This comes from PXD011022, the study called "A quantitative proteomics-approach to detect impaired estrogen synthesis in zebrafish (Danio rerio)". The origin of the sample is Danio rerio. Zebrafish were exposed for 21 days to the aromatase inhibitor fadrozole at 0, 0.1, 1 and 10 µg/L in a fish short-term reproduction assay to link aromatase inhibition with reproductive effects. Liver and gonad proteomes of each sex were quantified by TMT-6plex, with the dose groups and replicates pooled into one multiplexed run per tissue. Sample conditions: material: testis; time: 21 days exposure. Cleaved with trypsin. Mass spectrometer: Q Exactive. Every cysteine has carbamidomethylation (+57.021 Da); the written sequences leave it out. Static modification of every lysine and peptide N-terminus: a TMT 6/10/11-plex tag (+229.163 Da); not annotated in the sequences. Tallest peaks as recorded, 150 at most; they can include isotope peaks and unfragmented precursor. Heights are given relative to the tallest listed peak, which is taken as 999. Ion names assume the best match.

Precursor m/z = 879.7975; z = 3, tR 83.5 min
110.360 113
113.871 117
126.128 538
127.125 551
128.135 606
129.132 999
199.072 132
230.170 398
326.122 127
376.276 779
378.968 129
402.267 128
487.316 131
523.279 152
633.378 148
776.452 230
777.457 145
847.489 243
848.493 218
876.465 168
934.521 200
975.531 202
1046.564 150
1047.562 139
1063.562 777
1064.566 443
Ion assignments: [(129.132, "tag reporter"), (376.276, "y1"), (1063.562, "b9"), (128.135, "tag reporter"), (127.125, "tag reporter"), (126.128, "tag reporter"), (1064.566, "b9 iso1"), (230.170, "intact tag"), (847.489, "b7"), (776.452, "b6"), (848.493, "b7 iso1"), (975.531, "y7"), (934.521, "b8"), (876.465, "y6"), (1046.564, "y8"), (633.378, "y4"), (777.457, "b6 iso1"), (1047.562, "y8 iso1")]
Top candidate: IVYGGGASEIACALAVNEAADK
Match probability: 90%
Formula: C109[13C]8H191N27[15N]2O37S; Calculated monoisotopic mass: 2636.3885 Da; Precursor mass error: -6.8 ppm; Matched intensity: 87%; Backbone bonds with an ion: 9 of 21; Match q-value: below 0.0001; Organism: Danio rerio; Residues whose order the peaks leave open: I1-G6, I10-L14, N17-E18, A19-D21